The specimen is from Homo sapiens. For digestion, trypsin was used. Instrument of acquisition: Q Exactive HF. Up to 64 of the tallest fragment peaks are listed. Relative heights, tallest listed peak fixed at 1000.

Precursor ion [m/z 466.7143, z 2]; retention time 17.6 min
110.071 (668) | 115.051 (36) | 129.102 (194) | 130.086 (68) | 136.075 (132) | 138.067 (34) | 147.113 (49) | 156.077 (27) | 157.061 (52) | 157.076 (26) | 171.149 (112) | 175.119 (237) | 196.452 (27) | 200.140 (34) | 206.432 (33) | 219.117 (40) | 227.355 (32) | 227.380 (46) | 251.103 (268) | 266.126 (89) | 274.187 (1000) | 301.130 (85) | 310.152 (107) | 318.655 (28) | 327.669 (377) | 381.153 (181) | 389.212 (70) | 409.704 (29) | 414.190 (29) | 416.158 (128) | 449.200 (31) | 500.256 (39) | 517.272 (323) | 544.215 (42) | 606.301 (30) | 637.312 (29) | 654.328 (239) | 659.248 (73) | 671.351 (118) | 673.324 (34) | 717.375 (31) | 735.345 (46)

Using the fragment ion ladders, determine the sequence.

The precursor sits at m/z 466.7143 with charge 2+, so the neutral mass is 931.414 Da.

y-ion ladder, read starting at the C-terminus, from H2O plus a proton (19.018):
y1 175.119: +156.101 = R
y2 274.187: +99.068 = V
y3 389.212: +115.025 = D
y4 517.272: +128.060 = Q
y5 654.328: +137.056 = H
Step from the last y ion to MH+: 278.09 = a gap (could be D + Y, or F + M, or M + M(+15.99), in either order)

Series: b; read from: N-terminus; start: a proton (1.007):
b(n) 416.158: +415.151 = a gap that this step does not resolve
b(n) 544.215: +128.057 = Q
b(n) 659.248: +115.033 = D
Step from the final b ion to the whole peptide (MH+ - H2O): 255.16 = a gap (could be R + V, in either order)

Partial sequence: [278.09 Da]HQDVR.

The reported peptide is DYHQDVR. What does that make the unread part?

- DY: calculated 278.090, observed 278.09
Its calculated mass is 931.415 Da, and the precursor gives 931.414.

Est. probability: 0.99
Fragment annotation: {"175.119": "y1 +R", "274.187": "y2 +V", "389.212": "y3 +D", "517.272": "y4 +Q", "654.328": "y5 +H", "327.669": "y5²⁺", "416.158": "b3 +DYH", "544.215": "b4 +Q", "659.248": "b5 +D", "637.312": "y5-NH3", "251.103": "a2", "266.126": "internal HQ", "301.130": "internal YH", "381.153": "internal HQD", "110.071": "imm. H", "136.075": "imm. Y"}